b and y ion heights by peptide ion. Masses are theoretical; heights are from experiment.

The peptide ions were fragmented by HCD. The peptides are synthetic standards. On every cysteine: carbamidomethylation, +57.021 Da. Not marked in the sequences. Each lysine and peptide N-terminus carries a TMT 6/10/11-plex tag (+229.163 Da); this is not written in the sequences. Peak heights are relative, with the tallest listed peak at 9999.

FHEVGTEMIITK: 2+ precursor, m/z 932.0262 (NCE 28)
[376.276,4599] y1
[377.239,6801] b1
[477.323,6801] y2
[514.298,5297] b2
[580.784,1000] b8^2+
[590.407,6098] y3
[643.340,9999] b3
[703.492,2300] y4
[742.409,8100] b4
[743.910,5400] y11^2+
[799.430,1800] b5
[834.532,3701] y5
[900.478,2400] b6
[963.575,1999] y6
[1029.520,3000] b7
[1064.622,1400] y7
[1121.644,8500] y8
[1160.561,2400] b8
[1220.712,5497] y9
[1273.645,4099] b9
[1349.755,2800] y10
[1386.729,3401] b10
[1486.814,4699] y11

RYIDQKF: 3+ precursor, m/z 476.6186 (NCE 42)
[166.086,1200] y1
[193.639,3401] b1^2+
[275.171,1200] b2^2+
[331.713,700] b3^2+
[386.271,2099] b1
[389.226,9999] b4^2+
[453.256,600] b5^2+
[523.344,3200] y2
[549.335,1300] b2
[651.403,2700] y3
[662.419,900] b3
[766.430,1400] y4
[777.446,2800] b4
[905.504,1200] b5

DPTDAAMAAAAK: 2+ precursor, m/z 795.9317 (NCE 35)
[345.197,9999] b1
[376.276,3200] y1
[447.313,2099] y2
[518.350,2099] y3
[589.387,1300] y4
[658.325,5297] b4
[660.424,2099] y5
[729.362,2199] b5
[791.465,1800] y6
[800.399,1500] b6
[862.502,1600] y7
[931.439,1100] b7
[933.539,3100] y8
[1002.476,1100] b8
[1073.513,1999] b9
[1215.588,1300] b11
[1246.666,3601] y11

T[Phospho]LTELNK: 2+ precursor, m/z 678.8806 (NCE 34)
[376.276,9901] y1
[411.184,9999] b1
[490.319,9501] y2
[524.268,1100] b2
[603.403,9501] y3
[625.316,300] b3
[732.445,4899] y4
[754.359,1300] b4
[833.493,7402] y5
[867.443,500] b5
[946.577,7402] y6
[981.486,400] b6

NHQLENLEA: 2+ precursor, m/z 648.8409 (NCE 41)
[344.213,3159] b1
[361.711,4738] b4^2+
[426.232,4563] b5^2+
[481.272,9999] b2
[483.254,3333] b6^2+
[539.796,176] b7^2+
[609.331,5265] b3
[722.415,1580] b4
[851.457,1053] b5
[965.500,702] b6

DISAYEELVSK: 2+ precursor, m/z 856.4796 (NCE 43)
[345.197,9999] b1
[376.276,2400] y1
[458.281,2700] b2
[463.308,3899] y2
[545.313,3798] b3
[562.376,1500] y3
[616.350,3100] b4
[675.460,1000] y4
[779.414,1700] b5
[804.503,500] y5
[908.456,1800] b6
[933.545,400] y6
[1037.499,2300] b7
[1096.609,300] y7
[1150.583,800] b8
[1167.646,200] y8
[1249.651,300] b9
[1254.678,200] y9
[1367.762,100] y10